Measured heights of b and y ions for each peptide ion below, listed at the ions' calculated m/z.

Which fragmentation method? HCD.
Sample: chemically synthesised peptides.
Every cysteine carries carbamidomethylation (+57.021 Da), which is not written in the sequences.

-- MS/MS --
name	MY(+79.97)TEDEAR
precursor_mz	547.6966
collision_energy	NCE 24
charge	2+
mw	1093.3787
175.12 = 9 y1+, 246.16 = 20 y2+, 375.08 = 71 b2+, 375.20 = 12 y3+, 476.13 = 12 b3+, 490.23 = 16 y4+
605.17 = 6 b4+, 619.27 = 19 y5+, 720.19 = 7 b5+, 720.32 = 100 y6+, 849.24 = 4 b6+, 963.35 = 55 y7+

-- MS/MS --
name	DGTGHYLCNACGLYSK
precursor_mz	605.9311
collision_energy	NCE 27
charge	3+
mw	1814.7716
147.11 = 11 y1+, 173.06 = 6 b2+, 199.11 = 2 y3++, 234.14 = 24 y2+, 274.10 = 4 b3+, 364.18 = 14 y6++
372.67 = 5 b7++, 397.21 = 27 y3+, 399.69 = 4 y7++, 452.68 = 12 b8++, 468.18 = 5 b5+, 509.71 = 15 b9++
510.29 = 7 y4+, 536.73 = 14 y9++, 545.22 = 31 b10++, 567.31 = 81 y5+, 631.25 = 11 b6+, 653.75 = 2 b12++
727.34 = 100 y6+, 744.33 = 34 b7+, 771.85 = 8 y13++, 798.38 = 33 y7+, 822.37 = 5 y14++, 850.88 = 2 y15++
904.36 = 21 b8+, 912.42 = 26 y8+, 1018.40 = 14 b9+, 1072.46 = 10 y9+, 1089.44 = 13 b10+

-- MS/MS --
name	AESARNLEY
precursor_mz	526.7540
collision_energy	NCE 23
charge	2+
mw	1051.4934
182.08 = 85 y1+, 201.09 = 51 b2+, 288.12 = 5 b3+, 311.12 = 10 y2+, 371.70 = 13 b7++, 426.71 = 5 y7++
436.22 = 46 b8++, 491.24 = 3 y8++, 515.26 = 4 b5+, 629.30 = 6 b6+, 694.35 = 4 y5+, 742.38 = 42 b7+
765.39 = 7 y6+, 852.42 = 71 y7+, 871.43 = 100 b8+, 981.46 = 2 y8+